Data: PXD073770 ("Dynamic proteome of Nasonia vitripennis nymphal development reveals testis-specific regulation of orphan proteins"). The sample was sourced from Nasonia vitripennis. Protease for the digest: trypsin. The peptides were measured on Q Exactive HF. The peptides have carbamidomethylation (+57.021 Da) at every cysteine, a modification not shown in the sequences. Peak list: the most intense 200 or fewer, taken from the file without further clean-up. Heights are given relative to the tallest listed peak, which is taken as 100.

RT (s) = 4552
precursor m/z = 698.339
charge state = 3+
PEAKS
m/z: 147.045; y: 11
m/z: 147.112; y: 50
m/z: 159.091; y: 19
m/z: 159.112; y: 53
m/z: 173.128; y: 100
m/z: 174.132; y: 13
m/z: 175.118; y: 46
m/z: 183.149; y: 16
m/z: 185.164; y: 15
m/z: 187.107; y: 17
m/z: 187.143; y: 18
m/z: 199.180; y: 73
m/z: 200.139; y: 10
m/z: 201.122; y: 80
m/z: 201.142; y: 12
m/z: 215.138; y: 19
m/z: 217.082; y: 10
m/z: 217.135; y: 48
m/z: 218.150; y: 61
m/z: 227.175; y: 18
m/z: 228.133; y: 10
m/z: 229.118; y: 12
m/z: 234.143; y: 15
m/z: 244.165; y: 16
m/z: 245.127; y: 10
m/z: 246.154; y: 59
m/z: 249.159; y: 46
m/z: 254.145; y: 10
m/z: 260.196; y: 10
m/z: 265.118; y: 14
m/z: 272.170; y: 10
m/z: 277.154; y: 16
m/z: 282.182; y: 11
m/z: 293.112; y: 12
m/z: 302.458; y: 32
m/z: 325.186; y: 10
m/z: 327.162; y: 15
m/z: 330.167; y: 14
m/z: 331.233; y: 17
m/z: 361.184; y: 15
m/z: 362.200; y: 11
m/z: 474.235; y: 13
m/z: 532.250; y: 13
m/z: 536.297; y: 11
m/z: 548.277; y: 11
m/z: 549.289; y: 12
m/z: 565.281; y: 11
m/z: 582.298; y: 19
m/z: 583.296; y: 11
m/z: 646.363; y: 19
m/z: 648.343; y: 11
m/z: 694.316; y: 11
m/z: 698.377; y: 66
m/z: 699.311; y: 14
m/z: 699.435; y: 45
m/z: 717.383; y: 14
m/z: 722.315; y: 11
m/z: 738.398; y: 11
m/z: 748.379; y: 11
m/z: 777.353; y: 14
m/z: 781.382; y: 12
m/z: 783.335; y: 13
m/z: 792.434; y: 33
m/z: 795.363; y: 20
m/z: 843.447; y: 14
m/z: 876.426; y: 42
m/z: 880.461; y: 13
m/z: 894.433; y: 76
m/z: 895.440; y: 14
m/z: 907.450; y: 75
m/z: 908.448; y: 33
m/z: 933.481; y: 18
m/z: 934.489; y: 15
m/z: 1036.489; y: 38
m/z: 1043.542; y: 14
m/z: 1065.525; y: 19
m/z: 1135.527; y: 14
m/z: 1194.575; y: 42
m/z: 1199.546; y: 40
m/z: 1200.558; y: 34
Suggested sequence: SKYWETVYEDSM[+15.9949]NLIAK
Conf.: 0.90
Modified residues: oxidation on M12 | Monoisotopic mass: 2091.9823 Da | Matched intensity: 34% | Cleavages seen: 8 of 16
Peak labels:
147.112  y1
159.091  Imm-W
200.139  y2-H2O
201.122  y2-NH3
218.150  y2
330.167  internal-ETV
331.233  y3
361.184  b3-H2O
694.316  b5
777.353  b6-H2O
795.363  b6
876.426  b7-H2O
894.433  b7
895.440  b7 M+1
907.450  y8
908.448  y8 M+1
1036.489  y9
1199.546  y10
1200.558  y10 M+1